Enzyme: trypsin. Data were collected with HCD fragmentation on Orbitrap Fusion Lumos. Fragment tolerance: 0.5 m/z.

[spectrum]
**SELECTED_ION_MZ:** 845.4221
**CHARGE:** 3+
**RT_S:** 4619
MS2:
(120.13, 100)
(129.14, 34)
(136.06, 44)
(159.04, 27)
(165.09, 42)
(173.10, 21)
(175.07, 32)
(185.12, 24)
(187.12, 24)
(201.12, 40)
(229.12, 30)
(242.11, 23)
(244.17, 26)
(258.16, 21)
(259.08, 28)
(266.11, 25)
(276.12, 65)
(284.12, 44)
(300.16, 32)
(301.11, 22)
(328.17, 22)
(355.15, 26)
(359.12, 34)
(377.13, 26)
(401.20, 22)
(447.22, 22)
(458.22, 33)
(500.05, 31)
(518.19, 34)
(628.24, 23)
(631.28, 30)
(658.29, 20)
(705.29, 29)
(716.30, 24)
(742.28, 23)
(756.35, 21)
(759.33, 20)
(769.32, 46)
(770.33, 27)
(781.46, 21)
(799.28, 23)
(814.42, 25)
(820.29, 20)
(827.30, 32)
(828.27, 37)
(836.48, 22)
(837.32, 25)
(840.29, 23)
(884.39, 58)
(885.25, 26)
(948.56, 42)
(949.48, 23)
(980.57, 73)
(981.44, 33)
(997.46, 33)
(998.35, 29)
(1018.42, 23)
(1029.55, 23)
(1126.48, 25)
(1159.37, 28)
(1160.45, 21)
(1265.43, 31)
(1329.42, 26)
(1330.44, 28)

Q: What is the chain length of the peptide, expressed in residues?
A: 23 residues long.

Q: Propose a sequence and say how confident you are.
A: FQTVVPSVYAIGDC[+57.0215]IDGPM[+15.9949]LAHK (near certain)

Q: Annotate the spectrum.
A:
ion	m/z
immonium F	120.13
y1-H2O+	129.14
immonium Y	136.06
b2-H2O+	258.16
b2-NH3+	259.08
y2-H2O+	266.11
b2+	276.12
y2+	284.12
y3+	355.15
b3-H2O+	359.12
b3+	377.13
b4-H2O+	458.22
y11-NH3++ or y11-H2O++	628.24
b7-NH3+	742.28
b7+	759.33
y7+	769.32
y7+ M+1	770.33
y8+	884.39
y8+ M+1	885.25
y18++	980.57
y9+	997.46
b21++	1126.48
y12+	1329.42

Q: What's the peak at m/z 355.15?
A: m/z: 355.15 | Ion: y3+ | Description: the last 3 residues (AHK), charge 1+

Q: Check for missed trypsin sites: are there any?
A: Zero missed sites.

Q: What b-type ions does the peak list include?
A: b2, b3, b7 and b21.